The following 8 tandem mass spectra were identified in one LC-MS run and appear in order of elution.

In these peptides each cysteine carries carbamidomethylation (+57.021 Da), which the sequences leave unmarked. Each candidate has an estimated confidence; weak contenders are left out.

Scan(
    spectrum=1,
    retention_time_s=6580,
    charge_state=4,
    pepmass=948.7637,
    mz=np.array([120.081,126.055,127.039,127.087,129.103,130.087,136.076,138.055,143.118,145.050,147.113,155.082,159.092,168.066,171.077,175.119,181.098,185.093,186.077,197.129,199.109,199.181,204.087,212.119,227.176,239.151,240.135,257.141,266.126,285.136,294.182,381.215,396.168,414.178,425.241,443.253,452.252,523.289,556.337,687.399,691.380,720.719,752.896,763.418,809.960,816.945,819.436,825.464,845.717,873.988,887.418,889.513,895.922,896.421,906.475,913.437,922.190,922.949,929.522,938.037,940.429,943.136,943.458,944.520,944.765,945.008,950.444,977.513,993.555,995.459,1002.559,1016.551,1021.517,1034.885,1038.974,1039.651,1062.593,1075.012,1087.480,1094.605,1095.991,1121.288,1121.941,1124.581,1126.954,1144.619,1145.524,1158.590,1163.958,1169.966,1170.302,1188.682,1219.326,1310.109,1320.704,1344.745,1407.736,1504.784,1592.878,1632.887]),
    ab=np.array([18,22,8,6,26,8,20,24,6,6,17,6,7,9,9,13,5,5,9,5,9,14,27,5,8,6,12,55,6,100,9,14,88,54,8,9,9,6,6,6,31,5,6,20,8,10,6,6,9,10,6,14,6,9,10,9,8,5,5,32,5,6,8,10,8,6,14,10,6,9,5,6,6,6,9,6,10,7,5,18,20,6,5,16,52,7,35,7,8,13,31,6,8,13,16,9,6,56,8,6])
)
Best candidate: HFEPPPSTITLRPQPPVHQKPSPVFASQPAAASFK (0.99)
Mods: none | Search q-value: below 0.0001 | Order taken from the database: H1-F2, P6-I9, T10-H18, P23-V24, P29-A30
Fragment matches:
147.11 y1
294.18 y2
381.22 y3
452.25 y4
523.29 y5
691.38 y7
819.44 y8
906.48 y9
977.51 y10
1124.58 y11
1320.70 y13
1407.74 y14
1504.78 y15
752.90 y15++
1632.89 y16
816.95 y16++
929.52 y26+++
1592.88 y30++
1094.61 y31+++
1126.95 y32+++
1169.97 y33+++
285.14 b2
414.18 b3
1016.55 b18++
720.72 b19+++
1144.62 b20++
763.42 b20+++
129.10 y1-H2O
130.09 y1-NH3
396.17 b3-H2O
257.14 a2
185.09 int(PS)
197.13 int(PV)
240.14 int(PAA)
266.13 int(HQ)
687.40 int(PPVHQK)
120.08 Imm-F
1170.30 y33+++ isotope

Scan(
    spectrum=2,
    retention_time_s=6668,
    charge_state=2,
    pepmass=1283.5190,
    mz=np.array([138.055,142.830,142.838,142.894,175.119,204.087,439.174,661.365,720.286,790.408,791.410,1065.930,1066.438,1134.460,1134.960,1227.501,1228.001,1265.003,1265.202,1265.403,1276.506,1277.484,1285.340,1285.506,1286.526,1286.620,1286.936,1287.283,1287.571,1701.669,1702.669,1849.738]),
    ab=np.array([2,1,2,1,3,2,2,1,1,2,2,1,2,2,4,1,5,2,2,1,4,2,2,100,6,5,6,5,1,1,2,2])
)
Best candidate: DWHSGHFCCWQCDESLTGQR (0.90)
Mods: only the fixed ones | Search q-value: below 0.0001 | Order taken from the database: D1-H3, S4-H6, F7-D13, S15-Q19
Fragment matches:
175.12 y1
661.37 y6
790.41 y7
439.17 b3
720.29 b6
791.41 y7 isotope

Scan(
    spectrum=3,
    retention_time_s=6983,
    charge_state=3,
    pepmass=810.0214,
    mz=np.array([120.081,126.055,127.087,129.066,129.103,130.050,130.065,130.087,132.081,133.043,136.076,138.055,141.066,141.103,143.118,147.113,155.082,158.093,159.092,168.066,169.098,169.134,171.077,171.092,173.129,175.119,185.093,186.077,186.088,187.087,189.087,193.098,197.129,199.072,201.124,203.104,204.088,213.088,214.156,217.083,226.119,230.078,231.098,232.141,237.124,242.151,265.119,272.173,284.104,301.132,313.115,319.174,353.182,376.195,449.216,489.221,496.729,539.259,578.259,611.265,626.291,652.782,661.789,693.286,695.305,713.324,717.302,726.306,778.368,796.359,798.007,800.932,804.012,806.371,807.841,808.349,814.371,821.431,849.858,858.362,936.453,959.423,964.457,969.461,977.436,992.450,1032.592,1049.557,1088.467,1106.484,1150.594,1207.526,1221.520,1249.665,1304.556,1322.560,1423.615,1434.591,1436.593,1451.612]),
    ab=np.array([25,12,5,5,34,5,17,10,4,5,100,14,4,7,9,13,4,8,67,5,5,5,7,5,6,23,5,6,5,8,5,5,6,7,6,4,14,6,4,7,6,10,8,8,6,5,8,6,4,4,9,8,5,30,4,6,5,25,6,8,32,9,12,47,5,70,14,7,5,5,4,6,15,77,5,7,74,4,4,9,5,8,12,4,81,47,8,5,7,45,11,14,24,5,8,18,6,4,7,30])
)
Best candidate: RYEEDLWNDTEYTSSYGSGR (0.99)
Mods: none | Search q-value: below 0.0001 | Order taken from the database: R1-E3
Fragment matches:
175.12 y1
232.14 y2
319.17 y3
376.20 y4
539.26 y5
626.29 y6
713.32 y7
814.37 y8
977.44 y9
489.22 y9++
1207.53 y11
1436.59 y13
449.22 b3
578.26 b4
693.29 b5
806.37 b6
992.45 b7
496.73 b7++
1106.48 b8
1221.52 b9
611.27 b9++
1322.56 b10
661.79 b10++
1451.61 b11
726.31 b11++
807.84 b12++
858.36 b13++
158.09 y1-NH3
796.36 y8-H2O
959.42 y9-H2O
1304.56 b10-H2O
652.78 b10-H2O++
1434.59 b11-NH3
717.30 b11-H2O++
849.86 b13-NH3++
964.46 a7
1423.62 a11
804.01 prec-H2O+++
171.08 int(TS-H2O)
189.09 int(TS)
199.07 int(DT-H2O)
203.10 int(TE-CO)
213.09 int(TE-H2O)
217.08 int(DT)
230.08 int(ND)
231.10 int(TE)
237.12 int(YT-CO)
265.12 int(YT)
301.13 int(WN)
136.08 Imm-Y
159.09 Imm-W
808.35 b12++ isotope

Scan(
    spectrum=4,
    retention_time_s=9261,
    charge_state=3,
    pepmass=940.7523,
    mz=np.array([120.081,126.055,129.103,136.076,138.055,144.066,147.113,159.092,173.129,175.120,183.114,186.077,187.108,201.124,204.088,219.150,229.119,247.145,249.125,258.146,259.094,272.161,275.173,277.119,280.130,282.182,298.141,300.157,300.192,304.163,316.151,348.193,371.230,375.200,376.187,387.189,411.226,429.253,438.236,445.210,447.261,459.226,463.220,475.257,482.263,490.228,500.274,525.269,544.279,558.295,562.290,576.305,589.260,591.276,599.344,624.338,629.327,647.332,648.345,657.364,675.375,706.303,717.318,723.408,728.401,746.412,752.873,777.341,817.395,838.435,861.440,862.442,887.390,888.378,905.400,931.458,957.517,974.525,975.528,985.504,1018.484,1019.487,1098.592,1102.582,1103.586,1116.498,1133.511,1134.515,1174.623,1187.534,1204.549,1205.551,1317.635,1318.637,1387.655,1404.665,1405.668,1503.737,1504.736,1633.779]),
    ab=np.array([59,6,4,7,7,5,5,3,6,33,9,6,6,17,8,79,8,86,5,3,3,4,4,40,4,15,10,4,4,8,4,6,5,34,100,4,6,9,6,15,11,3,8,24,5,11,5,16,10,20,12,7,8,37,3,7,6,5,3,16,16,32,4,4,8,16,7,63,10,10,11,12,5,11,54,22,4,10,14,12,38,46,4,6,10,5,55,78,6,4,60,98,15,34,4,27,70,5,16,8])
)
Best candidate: SSNSNVQSDETGEEEELFDVVSYQK (0.90)
Mods: none | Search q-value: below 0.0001 | Order taken from the database: S1-V6, S8-E16
Fragment matches:
147.11 y1
275.17 y2
438.24 y3
525.27 y4
624.34 y5
723.41 y6
838.44 y7
985.50 y8
1098.59 y9
1116.50 y19++
589.26 b6
717.32 b7
129.10 y1-H2O
258.15 y2-NH3
304.16 y5-NH3++
120.08 Imm-F
136.08 Imm-Y
Looks chimeric with: VFEVSLADLQADTDAER, 2+, precursor 939.96. Ions: y1 175.12, b2 247.15, y3 375.20, b3 376.19, b4 475.26, y4 490.23, b5 562.29, y5 591.28, b6 675.38, y6 706.30, b7 746.41, y7 777.34, b8 861.44, y8 905.40, b9 974.53, y9 1018.48, b10 1102.58, y10 1133.51, y11 1204.55, y12 1317.64, y13 1404.67, y14 1503.74

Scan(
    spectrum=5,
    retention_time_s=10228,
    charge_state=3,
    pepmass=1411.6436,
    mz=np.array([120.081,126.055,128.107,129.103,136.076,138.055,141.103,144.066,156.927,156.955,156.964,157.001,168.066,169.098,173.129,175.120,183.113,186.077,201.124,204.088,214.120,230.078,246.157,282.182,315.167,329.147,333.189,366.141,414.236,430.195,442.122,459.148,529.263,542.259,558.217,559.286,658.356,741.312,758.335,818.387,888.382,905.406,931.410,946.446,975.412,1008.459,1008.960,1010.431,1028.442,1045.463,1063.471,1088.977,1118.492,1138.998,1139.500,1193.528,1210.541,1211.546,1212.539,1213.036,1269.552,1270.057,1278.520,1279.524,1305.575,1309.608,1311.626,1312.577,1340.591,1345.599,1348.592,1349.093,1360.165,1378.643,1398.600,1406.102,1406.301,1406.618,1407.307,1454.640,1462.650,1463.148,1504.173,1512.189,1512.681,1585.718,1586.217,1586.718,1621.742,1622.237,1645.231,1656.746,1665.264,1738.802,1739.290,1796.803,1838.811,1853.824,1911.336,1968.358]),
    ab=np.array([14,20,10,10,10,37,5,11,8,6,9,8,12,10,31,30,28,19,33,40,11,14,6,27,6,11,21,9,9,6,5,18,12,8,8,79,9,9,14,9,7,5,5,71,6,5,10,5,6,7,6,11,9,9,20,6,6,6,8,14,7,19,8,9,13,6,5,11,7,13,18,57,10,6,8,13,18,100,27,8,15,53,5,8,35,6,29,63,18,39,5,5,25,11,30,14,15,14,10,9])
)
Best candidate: VTVNDNDFSAFVIDSANFTCRPNEIQCGDGACVPESAR (0.99)
Mods: only the fixed ones | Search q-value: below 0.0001 | Order taken from the database: V1-T2, V3-N4, N6-D7, S9-A10, S15-A16, T19-C20, R21-Q26, G30-A31, P34-E35
Fragment matches:
175.12 y1
246.16 y2
333.19 y3
559.29 y5
658.36 y6
818.39 y7
946.45 y9
1118.49 y11
1278.52 y12
1008.46 y18++
1139.00 y20++
1212.54 y21++
1269.55 y22++
1348.59 y24++
1406.10 y25++
1462.65 y26++
1512.19 y27++
1585.72 y28++
201.12 b2
414.24 b4
529.26 b5
758.34 b7
905.41 b8
1063.47 b10
1210.54 b11
1309.61 b12
1586.72 b28++
542.26 y5-NH3
183.11 b2-H2O
282.18 b3-H2O
741.31 b7-NH3
888.38 b8-NH3
975.41 b9-NH3
1045.46 b10-H2O
1193.53 b11-NH3
1349.09 b24-NH3++
173.13 a2
214.12 int(VN)
230.08 int(ND)
315.17 int(TVN)
329.15 int(VND)
430.20 int(TVND)
459.15 int(NDND)
120.08 Imm-F
1008.96 y18++ isotope
1139.50 y20++ isotope
1211.55 b11 isotope
1213.04 y21++ isotope
1270.06 y22++ isotope
1279.52 y12 isotope

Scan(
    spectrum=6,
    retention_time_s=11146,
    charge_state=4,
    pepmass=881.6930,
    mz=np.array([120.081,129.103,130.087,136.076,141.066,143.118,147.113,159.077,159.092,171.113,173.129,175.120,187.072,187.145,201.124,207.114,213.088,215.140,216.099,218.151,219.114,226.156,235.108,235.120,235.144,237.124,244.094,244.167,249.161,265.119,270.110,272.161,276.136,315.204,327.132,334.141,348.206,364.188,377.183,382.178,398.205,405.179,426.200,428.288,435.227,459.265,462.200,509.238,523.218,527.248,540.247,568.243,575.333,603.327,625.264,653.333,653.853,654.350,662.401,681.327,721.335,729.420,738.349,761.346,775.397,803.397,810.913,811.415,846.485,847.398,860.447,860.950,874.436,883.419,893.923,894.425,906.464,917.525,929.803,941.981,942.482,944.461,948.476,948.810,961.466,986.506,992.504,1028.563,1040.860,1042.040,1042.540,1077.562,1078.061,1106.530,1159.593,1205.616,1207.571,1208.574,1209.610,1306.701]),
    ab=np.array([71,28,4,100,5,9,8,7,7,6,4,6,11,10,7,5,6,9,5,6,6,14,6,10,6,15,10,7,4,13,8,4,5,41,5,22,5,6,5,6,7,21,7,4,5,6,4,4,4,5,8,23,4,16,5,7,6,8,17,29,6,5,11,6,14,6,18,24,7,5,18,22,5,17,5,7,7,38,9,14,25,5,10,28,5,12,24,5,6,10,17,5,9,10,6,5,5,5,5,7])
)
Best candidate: GEFAYIGPDGVTYAVTYVANEGGFQPSAPHIPKA (0.99)
Mods: none | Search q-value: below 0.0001 | Order taken from the database: G1-E2, P8-V11, N20-E21, G22-Q25, P26-A28, P29-H30, K33-A34
Fragment matches:
218.15 y2
315.20 y3
428.29 y4
662.40 y6
917.53 y9
459.27 y9++
1306.70 y13
653.85 y13++
775.40 y15++
810.91 y16++
860.45 y17++
941.98 y18++
992.50 y19++
1042.04 y20++
1077.56 y21++
1209.61 y23++
948.48 y28+++
187.07 b2
334.14 b3
405.18 b4
568.24 b5
681.33 b6
738.35 b7
1106.53 b11
1207.57 b12
201.12 y2-NH3
1028.56 y10-NH3
159.08 a2
377.18 a4
540.25 a5
653.33 a6
143.12 int(IG-CO)
171.11 int(IG)
207.11 int(AY-CO)
213.09 int(PD)
216.10 int(NE-CO)
219.11 int(FA)
226.16 int(PK)
235.11 int(AY)
235.12 int(PH)
237.12 int(TY-CO)
244.09 int(NE)
265.12 int(TY)
270.11 int(GPD)
272.16 int(AVT)
276.14 int(FQ)
327.13 int(GPDG)
348.21 int(PHI)
364.19 int(VTY)
382.18 int(FAY)
435.23 int(VTYA)
603.33 int(PSAPHI)
120.08 Imm-F
136.08 Imm-Y
654.35 y13++ isotope
811.42 y16++ isotope
860.95 y17++ isotope
942.48 y18++ isotope
948.81 y28+++ isotope
1042.54 y20++ isotope
1078.06 y21++ isotope
1208.57 b12 isotope

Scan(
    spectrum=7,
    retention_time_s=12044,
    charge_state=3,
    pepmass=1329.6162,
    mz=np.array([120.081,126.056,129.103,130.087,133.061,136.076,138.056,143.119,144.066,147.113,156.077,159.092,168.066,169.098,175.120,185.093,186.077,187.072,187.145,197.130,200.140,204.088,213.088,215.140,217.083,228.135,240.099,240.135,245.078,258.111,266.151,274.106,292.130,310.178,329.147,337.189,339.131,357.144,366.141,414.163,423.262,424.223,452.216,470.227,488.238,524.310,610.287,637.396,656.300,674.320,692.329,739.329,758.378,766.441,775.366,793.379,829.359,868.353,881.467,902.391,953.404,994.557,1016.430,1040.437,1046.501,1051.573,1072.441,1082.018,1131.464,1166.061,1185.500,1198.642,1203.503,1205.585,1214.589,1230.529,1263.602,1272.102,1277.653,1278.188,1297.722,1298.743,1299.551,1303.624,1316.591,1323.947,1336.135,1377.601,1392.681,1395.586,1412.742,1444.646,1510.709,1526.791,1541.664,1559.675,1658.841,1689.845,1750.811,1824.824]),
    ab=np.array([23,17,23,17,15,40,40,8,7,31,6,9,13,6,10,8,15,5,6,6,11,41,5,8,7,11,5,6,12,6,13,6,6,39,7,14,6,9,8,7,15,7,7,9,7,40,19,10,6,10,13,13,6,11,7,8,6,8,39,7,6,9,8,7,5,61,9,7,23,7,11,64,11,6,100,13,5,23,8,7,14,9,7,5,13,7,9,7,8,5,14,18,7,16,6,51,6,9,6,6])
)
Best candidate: GDTTLGFTCSYLQDPPAASADEYNDVFGIDEITLYK (0.99)
Mods: only the fixed ones | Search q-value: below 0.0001 | Order taken from the database: G1-T3, T4-L5, G6-F7, P16-A17, S19-E22
Fragment matches:
147.11 y1
310.18 y2
423.26 y3
524.31 y4
637.40 y5
766.44 y6
881.47 y7
994.56 y8
1051.57 y9
1198.64 y10
1297.72 y11
1412.74 y12
1526.79 y13
1689.85 y14
1046.50 y18++
1082.02 y19++
1166.06 y21++
1214.59 y22++
1272.10 y23++
1336.14 y24++
1392.68 y25++
274.11 b3
488.24 b5
692.33 b7
793.38 b8
953.40 b9
1040.44 b10
1203.50 b11
1316.59 b12
1444.65 b13
1559.68 b14
1824.82 b17
129.10 y1-H2O
130.09 y1-NH3
1205.59 y22-H2O++
357.14 b4-H2O
470.23 b5-H2O
674.32 b7-H2O
775.37 b8-H2O
1185.50 b11-H2O
1541.66 b14-H2O
1323.95 prec-NH3+++
169.10 int(PA)
185.09 int(DP-CO)
187.07 int(AD)
187.15 int(TL-CO)
197.13 int(TL-H2O)
213.09 int(DP)
215.14 int(TL)
217.08 int(DT)
240.14 int(PAA)
245.08 int(DE)
266.15 int(PPA)
329.15 int(NDV)
337.19 int(PPAA)
424.22 int(PPAAS)
120.08 Imm-F
136.08 Imm-Y

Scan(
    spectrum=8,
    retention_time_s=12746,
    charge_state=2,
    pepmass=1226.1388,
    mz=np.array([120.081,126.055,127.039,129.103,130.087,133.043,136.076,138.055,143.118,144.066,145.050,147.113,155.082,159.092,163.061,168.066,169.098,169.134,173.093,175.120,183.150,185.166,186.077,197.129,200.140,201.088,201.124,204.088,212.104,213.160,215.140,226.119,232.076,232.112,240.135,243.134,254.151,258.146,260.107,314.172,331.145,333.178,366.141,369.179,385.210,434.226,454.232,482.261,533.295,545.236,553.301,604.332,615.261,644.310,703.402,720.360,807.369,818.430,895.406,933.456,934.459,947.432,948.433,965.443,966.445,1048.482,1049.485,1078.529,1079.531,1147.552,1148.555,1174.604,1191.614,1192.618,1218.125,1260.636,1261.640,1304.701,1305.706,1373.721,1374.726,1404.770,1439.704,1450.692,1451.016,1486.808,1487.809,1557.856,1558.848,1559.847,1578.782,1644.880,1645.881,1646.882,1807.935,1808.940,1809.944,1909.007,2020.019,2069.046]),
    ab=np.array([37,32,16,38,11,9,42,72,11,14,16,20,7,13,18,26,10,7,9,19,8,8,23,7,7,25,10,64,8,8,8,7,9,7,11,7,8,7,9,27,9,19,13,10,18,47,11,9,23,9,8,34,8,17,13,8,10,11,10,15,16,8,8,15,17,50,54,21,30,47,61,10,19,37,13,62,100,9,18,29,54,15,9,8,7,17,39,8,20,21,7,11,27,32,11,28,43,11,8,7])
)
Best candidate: AELACVYSALILVDDDVAVTGEK (0.99)
Mods: only the fixed ones | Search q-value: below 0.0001 | Order taken from the database: A1-E2, G21-E22
Fragment matches:
147.11 y1
333.18 y3
434.23 y4
533.30 y5
604.33 y6
703.40 y7
818.43 y8
933.46 y9
1048.48 y10
1147.55 y11
1260.64 y12
1373.72 y13
1486.81 y14
1557.86 y15
1644.88 y16
1807.94 y17
201.09 b2
314.17 b3
385.21 b4
545.24 b5
644.31 b6
807.37 b7
965.44 b9
1078.53 b10
1191.61 b11
1304.70 b12
129.10 y1-H2O
130.09 y1-NH3
258.15 y2-H2O
947.43 b9-H2O
173.09 a2
331.15 int(ACV)
133.04 Imm-C(cam)
136.08 Imm-Y
934.46 y9 isotope
948.43 b9-H2O isotope
966.45 b9 isotope
1049.49 y10 isotope
1148.56 y11 isotope

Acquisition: Species of origin: Bombyx mori. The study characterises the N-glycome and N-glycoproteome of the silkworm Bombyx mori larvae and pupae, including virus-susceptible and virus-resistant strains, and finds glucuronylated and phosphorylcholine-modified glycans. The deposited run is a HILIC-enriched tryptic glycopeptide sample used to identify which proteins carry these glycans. Protein digestion was performed with trypsin. The measurements used Q Exactive HF as the mass spectrometer and HCD for fragmentation.